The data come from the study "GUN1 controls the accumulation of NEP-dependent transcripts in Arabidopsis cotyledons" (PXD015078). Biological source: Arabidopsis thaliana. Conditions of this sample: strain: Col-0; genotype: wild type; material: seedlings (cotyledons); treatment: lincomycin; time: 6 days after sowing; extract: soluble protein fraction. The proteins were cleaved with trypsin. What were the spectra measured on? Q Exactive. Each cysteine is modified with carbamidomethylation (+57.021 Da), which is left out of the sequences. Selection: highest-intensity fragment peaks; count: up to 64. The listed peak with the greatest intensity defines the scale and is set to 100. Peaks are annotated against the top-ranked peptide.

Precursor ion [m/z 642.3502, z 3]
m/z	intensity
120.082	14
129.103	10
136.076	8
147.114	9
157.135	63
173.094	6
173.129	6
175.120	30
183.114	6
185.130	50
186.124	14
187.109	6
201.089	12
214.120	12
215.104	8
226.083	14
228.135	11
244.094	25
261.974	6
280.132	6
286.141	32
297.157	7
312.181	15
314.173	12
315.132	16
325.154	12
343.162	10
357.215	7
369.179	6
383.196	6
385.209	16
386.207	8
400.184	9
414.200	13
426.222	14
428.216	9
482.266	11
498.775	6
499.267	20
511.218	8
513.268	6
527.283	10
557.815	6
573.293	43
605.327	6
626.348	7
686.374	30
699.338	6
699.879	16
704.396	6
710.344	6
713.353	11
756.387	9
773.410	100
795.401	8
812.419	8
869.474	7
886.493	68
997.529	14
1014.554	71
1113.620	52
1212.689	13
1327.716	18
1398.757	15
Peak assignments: 175.120 y1 +R, 312.181 y2 +H, 426.222 y3 +N, 573.293 y4 +F, 686.374 y5 +I, 773.410 y6 +S, 886.493 y7 +L, 1014.554 y8 +Q, 1113.620 y9 +V, 1212.689 y10 +V, 1327.716 y11 +D, 1398.757 y12 +A, 699.879 y12++, 185.130 b2 +LA, 314.173 b3 +E, 428.216 b4 +N, 527.283 b5 +V, 713.353 b7 +AD, 812.419 b8 +V, 756.387 y6-NH3, 869.474 y7-NH3, 997.529 y8-NH3, 498.775 y8-H2O++, 499.267 y8-NH3++, 795.401 b8-NH3, 157.135 a2, 173.094 int(AE-CO), 186.124 int(NV-CO), 187.109 int(DV-CO), 201.089 int(AE), 214.120 int(NV), 215.104 int(DV), 226.083 int(EN-H2O), 228.135 int(VQ), 244.094 int(EN), 286.141 int(VAD), 315.132 int(AEN), 325.154 int(ENV-H2O), 343.162 int(ENV), 385.209 int(VADV), 400.184 int(NVAD), 414.200 int(AENV), 120.082 imm. F
Best candidate: LAENVADVVQLSIFNHR
Confidence in the match: 99%
Modifications: none
Calculated monoisotopic mass: 1924.0167 Da
Mass error: +6.3 ppm
Matched intensity: 87%
Bond coverage: 15 of 16
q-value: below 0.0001